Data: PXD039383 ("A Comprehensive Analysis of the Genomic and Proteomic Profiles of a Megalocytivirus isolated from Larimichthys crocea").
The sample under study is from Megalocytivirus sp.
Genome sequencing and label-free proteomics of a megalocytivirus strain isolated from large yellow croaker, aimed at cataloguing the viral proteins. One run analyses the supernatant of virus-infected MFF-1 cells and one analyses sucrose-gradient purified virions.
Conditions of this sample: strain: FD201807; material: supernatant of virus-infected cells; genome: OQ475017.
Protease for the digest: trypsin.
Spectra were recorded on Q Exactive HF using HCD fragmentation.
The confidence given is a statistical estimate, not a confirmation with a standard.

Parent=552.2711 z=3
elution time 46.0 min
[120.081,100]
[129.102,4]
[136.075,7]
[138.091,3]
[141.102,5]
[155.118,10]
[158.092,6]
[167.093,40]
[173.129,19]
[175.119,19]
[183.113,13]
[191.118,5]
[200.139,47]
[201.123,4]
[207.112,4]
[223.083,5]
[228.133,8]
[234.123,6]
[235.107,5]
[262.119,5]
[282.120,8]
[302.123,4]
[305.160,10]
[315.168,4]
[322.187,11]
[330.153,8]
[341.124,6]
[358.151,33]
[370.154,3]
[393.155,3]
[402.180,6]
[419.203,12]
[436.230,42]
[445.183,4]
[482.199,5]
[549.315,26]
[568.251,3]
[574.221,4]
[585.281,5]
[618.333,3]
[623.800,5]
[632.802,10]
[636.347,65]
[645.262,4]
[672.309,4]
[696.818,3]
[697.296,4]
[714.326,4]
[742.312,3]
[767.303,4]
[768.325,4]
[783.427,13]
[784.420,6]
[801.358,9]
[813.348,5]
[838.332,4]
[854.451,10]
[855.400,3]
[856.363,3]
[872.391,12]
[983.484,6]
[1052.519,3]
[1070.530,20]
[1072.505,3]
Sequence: NLYH(+57.02)SEAFSINFR
Probability: 0.90
Chemical formula: C75H107N21O22 | Calculated mass: 1653.7900 Da | Error: +0.9 ppm | Neutral mass: 1653.791 Da | Residues whose order the peaks leave open: N1-L2
Peak assignments: 175.119 y1, 322.187 y2, 436.230 y3, 549.315 y4, 636.347 y5, 783.427 y6, 854.451 y7, 983.484 y8, 1070.530 y9, 632.802 y10^2+, 228.133 b2, 585.281 b4, 672.309 b5, 801.358 b6, 872.391 b7, 158.092 y1-NH3, 305.160 y2-NH3, 419.203 y3-NH3, 618.333 y5-H2O, 1052.519 y9-H2O, 623.800 y10-H2O^2+, 568.251 b4-NH3, 200.139 a2, 173.129 internal SI-CO, 183.113 internal SI-H2O, 201.123 internal SI, 207.112 internal FS-CO, 234.123 internal NF-CO, 235.107 internal FS, 262.119 internal NF, 282.120 internal H(+57.02)S, 315.168 internal SIN, 358.151 internal YH(+57.02), 445.183 internal YH(+57.02)S, 482.199 internal H(+57.02)SEA, 120.081 Imm-F, 136.075 Imm-Y